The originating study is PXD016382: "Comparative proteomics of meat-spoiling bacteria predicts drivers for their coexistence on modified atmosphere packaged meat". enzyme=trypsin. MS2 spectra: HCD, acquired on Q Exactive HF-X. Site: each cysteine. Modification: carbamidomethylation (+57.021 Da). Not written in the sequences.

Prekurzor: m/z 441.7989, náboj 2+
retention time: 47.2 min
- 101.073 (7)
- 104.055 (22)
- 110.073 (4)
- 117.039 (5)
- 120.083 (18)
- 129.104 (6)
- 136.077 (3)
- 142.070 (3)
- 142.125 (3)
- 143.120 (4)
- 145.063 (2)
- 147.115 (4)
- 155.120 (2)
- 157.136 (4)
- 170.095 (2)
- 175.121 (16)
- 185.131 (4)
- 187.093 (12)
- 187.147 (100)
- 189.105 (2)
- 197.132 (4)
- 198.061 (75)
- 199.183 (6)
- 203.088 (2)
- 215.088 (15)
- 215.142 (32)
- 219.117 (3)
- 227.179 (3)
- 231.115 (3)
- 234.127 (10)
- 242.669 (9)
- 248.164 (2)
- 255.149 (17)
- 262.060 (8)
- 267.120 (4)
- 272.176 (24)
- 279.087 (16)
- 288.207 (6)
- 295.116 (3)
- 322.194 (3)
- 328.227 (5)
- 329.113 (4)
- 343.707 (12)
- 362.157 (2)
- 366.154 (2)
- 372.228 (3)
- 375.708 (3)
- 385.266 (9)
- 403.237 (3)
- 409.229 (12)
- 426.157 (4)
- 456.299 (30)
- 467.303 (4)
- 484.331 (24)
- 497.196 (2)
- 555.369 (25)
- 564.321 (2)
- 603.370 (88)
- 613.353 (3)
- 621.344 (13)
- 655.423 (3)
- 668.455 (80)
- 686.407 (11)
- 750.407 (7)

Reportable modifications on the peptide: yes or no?
No, there is none to report.

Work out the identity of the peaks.
175.12: y1 +R | 288.21: y2 +L | 484.33: y4 +PV | 242.67: y4++ | 555.37: y5 +A | 668.46: y6 +I | 215.14: b2 +TI | 328.23: b3 +I | 467.30: y4-NH3 | 197.13: b2-H2O | 187.15: a2

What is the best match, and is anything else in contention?
TIIAPVLR (prob. 98%)

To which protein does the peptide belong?
APC family permease (MX635_07745, A0AAW8RBC0, Carnobacterium divergens), residues 539 to 546; it is shared, with other genes numbering 1.

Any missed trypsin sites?
Zero.

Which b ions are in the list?
b2 and b3.

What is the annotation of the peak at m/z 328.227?
The annotation at m/z 328.227 is b3, which stands for the first 3 residues (TII), charge 1+.